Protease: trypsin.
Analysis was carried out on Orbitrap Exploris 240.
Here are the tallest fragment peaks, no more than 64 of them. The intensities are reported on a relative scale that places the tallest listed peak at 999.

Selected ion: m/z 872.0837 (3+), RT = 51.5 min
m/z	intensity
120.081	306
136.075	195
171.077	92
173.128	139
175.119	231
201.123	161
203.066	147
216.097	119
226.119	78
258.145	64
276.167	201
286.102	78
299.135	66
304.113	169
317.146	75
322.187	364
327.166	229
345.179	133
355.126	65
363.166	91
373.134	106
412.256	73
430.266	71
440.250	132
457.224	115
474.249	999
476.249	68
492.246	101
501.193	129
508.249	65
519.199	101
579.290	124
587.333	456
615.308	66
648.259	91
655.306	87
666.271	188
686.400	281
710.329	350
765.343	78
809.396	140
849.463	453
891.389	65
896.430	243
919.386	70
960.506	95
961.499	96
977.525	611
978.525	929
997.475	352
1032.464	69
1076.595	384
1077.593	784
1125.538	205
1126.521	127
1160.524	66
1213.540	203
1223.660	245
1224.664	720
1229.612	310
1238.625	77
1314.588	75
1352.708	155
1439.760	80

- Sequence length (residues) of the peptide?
  26 residues in total.

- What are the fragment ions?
  immonium F (120.08), immonium Y (136.08), a2+ (173.13), y1+ (175.12), b2+ (201.12), b3+ (258.15), int QTS-H2O (299.14), int QTS (317.15), y2+ (322.19), b4-H2O+ (327.17), b4+ (345.18), b5-H2O+ (440.25), y4+ (508.25), y5+ (579.29), y6+ (710.33), y7+ (809.40), y8+ (896.43), y9+ (997.48), y10+ (1125.54), y22-H2O++ (1126.52), y11+ (1238.63)

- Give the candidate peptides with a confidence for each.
  SLGSIPDSPTGSGGYLQTSVMAADFR
Match confidence: almost certain

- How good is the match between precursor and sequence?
  The computed m/z is 872.0866; the error is therefore -3.4 ppm.

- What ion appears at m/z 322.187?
  At m/z 322.187 the ion is y2+, which denotes the last 2 residues (FR), charge 1+.

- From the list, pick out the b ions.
  b2, b3 and b4.

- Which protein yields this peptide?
  L-ascorbate oxidase homolog (OLEA9_A064167, A0A8S0QN07), residues 390 to 415.